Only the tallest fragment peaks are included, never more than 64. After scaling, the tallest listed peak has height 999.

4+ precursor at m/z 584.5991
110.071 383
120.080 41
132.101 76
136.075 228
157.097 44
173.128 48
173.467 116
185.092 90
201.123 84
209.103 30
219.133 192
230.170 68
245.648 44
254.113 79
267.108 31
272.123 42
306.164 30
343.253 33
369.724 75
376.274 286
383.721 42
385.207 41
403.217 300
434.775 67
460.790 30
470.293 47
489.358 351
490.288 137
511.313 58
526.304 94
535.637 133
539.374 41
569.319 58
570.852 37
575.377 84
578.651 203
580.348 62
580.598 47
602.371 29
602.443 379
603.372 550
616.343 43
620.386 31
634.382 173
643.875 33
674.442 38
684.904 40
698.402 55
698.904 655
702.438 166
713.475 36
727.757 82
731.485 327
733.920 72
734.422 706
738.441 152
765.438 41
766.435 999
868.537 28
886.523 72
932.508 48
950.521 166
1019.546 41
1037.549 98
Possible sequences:
* (tmt)-K(tmt)WFTFVEAHELLK(tmt), confident, 99%
PTMs: a TMT 6/10/11-plex tag on the N-terminus, a TMT 6/10/11-plex tag on K1 and a TMT 6/10/11-plex tag on K13 | Calculated mass: 2334.3709 Da | Mass error: -1.5 ppm | Bond coverage: 9 of 12 | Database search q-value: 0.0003 | Source protein: Diadenosine and diphosphoinositol polyphosphate phosphohydrolase-like protein (CTHT_0005720, G0RY78) | Protein positions: 152-164 | Measured neutral mass: 2334.367 Da | Residues the ladder does not order: K1-F3, F5-V6
Annotated peaks:
immonium H: 110.07
immonium F: 120.08
int AH: 209.10
tag ion: 230.17
int HE: 267.11
y1: 376.27
y5^2: 434.78
b3^2: 460.79
y6^2: 470.29
y2: 489.36
b4^2: 511.31
y7-NH3^2: 526.30
b9^3: 535.64
b10^3: 578.65
y3: 602.44
b11^3: 616.34
b6^2: 634.38
b7^2: 698.90
y4-H2O: 713.48
y4: 731.49
b8^2: 734.42
y5: 868.54
Apparently also in the isolation window: (tmt)-IM(ox)LYPSSI [z=2] - y1 132.10, y2 219.13, y3 306.16, y4 403.22, b2 490.29, b3 603.37, b4 766.44, b6 950.52, b7 1037.55

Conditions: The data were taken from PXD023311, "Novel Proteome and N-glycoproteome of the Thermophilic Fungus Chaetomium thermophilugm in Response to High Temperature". Species of origin: Thermochaetoides thermophila. The sample: strain: CGMCC 3.17990; material: mycelium; medium: CCM medium; time: 3 days growth; temperature: 30, 50 and 55 °C mixed in one TMT set; fraction: 4. The sample was digested using trypsin. Mass spectrometer Q Exactive Plus, fragmentation HCD.